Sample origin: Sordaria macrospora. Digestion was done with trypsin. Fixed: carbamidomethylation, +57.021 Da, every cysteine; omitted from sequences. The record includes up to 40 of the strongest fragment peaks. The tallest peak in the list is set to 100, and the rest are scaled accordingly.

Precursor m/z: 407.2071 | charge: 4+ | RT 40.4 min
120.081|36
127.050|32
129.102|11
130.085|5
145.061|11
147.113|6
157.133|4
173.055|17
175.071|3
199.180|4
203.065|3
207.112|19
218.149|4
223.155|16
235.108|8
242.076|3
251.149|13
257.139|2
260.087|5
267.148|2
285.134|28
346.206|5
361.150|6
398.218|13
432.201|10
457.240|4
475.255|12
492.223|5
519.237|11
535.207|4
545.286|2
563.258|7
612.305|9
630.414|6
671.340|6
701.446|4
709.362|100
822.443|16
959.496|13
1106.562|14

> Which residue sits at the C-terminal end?
Lysine, written K.

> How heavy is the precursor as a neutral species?
1624.799 Da; that is (m/z − 1.00728) times 4.

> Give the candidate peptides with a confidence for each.
1) IGDSFFHIPHEQAK (firm, 99%)

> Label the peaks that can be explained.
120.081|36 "imm. F"
127.050|32 "n/a"
129.102|11 "y1-H2O"
130.085|5 "y1-NH3"
145.061|11 "int. GD-CO"
147.113|6 "y1"
157.133|4 "n/a"
173.055|17 "int. GD"
175.071|3 "int. DS-CO"
199.180|4 "n/a"
203.065|3 "int. DS"
207.112|19 "int. SF-CO"
218.149|4 "y2"
223.155|16 "int. HI-CO"
235.108|8 "int. SF"
242.076|3 "int. GDS-H2O"
251.149|13 "int. HI"
257.139|2 "int. FH-CO"
260.087|5 "int. GDS"
267.148|2 "n/a"
285.134|28 "int. FH"
346.206|5 "y3"
361.150|6 "n/a"
398.218|13 "int. FHI"
432.201|10 "int. FFH"
457.240|4 "y4-H2O"
475.255|12 "y4"
492.223|5 "n/a"
519.237|11 "n/a"
535.207|4 "n/a"
545.286|2 "y9-NH3^2"
563.258|7 "int. PHEQA"
612.305|9 "y5"
630.414|6 "n/a"
671.340|6 "n/a"
701.446|4 "n/a"
709.362|100 "y6"
822.443|16 "y7"
959.496|13 "y8"
1106.562|14 "y9"

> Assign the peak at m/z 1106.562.
m/z 1106.562 is y9: the last 9 residues (FHIPHEQAK), charge 1+.

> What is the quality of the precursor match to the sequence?
From the calculated m/z, 407.2072, an error of -0.3 ppm follows.